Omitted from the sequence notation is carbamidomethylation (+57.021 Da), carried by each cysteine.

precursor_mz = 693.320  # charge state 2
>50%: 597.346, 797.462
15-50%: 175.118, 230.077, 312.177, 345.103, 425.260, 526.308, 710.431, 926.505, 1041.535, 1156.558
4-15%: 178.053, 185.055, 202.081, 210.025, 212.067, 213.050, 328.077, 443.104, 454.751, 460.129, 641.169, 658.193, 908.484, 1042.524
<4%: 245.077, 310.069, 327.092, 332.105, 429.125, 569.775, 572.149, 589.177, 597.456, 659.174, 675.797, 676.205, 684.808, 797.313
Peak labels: y(1) 175.118; a(2) 202.081; b(2)-H2O 212.067; b(2)-NH3 213.050; b(2) 230.077; DE internal 245.077; y(2) 312.177; b(3)-H2O 327.092; b(3)-NH3 328.077; b(3) 345.103; y(3) 425.260; b(4)-NH3 443.104; y(8)-H2O(2+) 454.751; b(4) 460.129; y(4) 526.308; y(10)-H2O(2+) 569.775; b(5)-NH3 572.149; b(5) 589.177; y(5) 597.346; b(6)-H2O 658.193; b(6)-NH3 659.174; b(6) 676.205; precursor-NH3(2+) 684.808; y(6) 710.431; y(7) 797.462; y(8) 926.505; y(9) 1041.535; y(10) 1156.558
First choice: DNDDESIATIHR
Confidence in the match: confident, 99%
Mods: none
Molecular formula: C55H88N18O24
Monoisotopic mass: 1384.6219 Da
Share of listed intensity explained: 89%
Protein: Aldo/keto reductase (RAM_04545, A0A9R0U6A4)
Protein positions: 29-40
Measured neutral mass: 1384.625 Da
Order not shown by the fragments: D1-N2

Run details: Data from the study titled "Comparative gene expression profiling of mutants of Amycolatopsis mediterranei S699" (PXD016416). Taxon: Amycolatopsis mediterranei S699. Conditions of this sample: material: cells. Digest: trypsin. Measured on Q Exactive.